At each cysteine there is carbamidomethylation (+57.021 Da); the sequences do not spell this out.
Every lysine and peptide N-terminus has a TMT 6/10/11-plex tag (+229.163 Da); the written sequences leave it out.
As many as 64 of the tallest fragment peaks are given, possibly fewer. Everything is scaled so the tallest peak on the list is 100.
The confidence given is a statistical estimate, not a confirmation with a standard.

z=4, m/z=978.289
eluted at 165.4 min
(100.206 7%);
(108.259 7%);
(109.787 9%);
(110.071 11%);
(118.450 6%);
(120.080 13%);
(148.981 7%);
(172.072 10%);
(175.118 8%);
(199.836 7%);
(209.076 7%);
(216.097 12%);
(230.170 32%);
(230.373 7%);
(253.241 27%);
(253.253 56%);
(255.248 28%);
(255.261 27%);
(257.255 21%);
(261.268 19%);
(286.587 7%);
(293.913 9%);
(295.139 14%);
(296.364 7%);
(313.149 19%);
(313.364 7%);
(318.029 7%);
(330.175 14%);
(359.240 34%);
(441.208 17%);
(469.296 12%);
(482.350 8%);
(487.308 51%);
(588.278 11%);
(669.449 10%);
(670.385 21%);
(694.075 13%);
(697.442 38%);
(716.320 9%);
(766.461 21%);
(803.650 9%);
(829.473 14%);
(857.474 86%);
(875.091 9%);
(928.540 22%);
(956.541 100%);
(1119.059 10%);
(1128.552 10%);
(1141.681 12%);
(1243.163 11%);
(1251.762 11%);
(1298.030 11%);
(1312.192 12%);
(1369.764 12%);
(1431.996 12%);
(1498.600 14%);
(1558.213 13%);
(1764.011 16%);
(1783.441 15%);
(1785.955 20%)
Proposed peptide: VGTPICVPSQQFLAIGNISSIENNNKPVDIAR, 0.90
Modifications: only the fixed ones
Matched intensity: 51%
Bond coverage: 10 of 31
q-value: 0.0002
Protein match: Eukaryotic translation initiation factor 5B (MGAL_10B026642, A0A8B6FWQ2)
Protein positions: 955-986
Organism: Mytilus galloprovincialis
Measured neutral mass: 3909.127 Da
Order not shown by the fragments: V1-T3, P4-I5, P8-I18, S19-E22, N25-K26, P27-D29, I30-A31
Peak annotations:
(100.206 7%) ?;
(108.259 7%) ?;
(109.787 9%) ?;
(110.071 11%) ?;
(118.450 6%) ?;
(120.080 13%) imm F;
(148.981 7%) ?;
(172.072 10%) ?;
(175.118 8%) y1;
(199.836 7%) ?;
(209.076 7%) ?;
(216.097 12%) ?;
(230.170 32%) cleaved tag;
(230.373 7%) ?;
(253.241 27%) ?;
(253.253 56%) ?;
(255.248 28%) ?;
(255.261 27%) ?;
(257.255 21%) ?;
(261.268 19%) ?;
(286.587 7%) ?;
(293.913 9%) ?;
(295.139 14%) int PSQ-H2O;
(296.364 7%) ?;
(313.149 19%) int PSQ;
(313.364 7%) ?;
(318.029 7%) ?;
(330.175 14%) ?;
(359.240 34%) y3;
(441.208 17%) int PSQQ;
(469.296 12%) b3-H2O;
(482.350 8%) ?;
(487.308 51%) b3;
(588.278 11%) int PSQQF;
(669.449 10%) a5;
(670.385 21%) y6;
(694.075 13%) ?;
(697.442 38%) b5;
(716.320 9%) ?;
(766.461 21%) ?;
(803.650 9%) ?;
(829.473 14%) a6;
(857.474 86%) b6;
(875.091 9%) ?;
(928.540 22%) a7;
(956.541 100%) b7;
(1119.059 10%) ?;
(1128.552 10%) ?;
(1141.681 12%) y8;
(1243.163 11%) ?;
(1251.762 11%) ?;
(1298.030 11%) ?;
(1312.192 12%) ?;
(1369.764 12%) y10;
(1431.996 12%) ?;
(1498.600 14%) ?;
(1558.213 13%) ?;
(1764.011 16%) ?;
(1783.441 15%) ?;
(1785.955 20%) y14

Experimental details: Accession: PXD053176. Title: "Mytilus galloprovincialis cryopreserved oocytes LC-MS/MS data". Species of origin: Mytilus galloprovincialis. Sample details: material: oocytes; multiplexed conditions: seawater control, DMSO 1.5 M, ethylene glycol 1.5 M, each cryoprotectant with flash freezing or monitored slow freezing; fraction: 7. The protease here was trypsin. Instrument = LTQ Orbitrap Elite.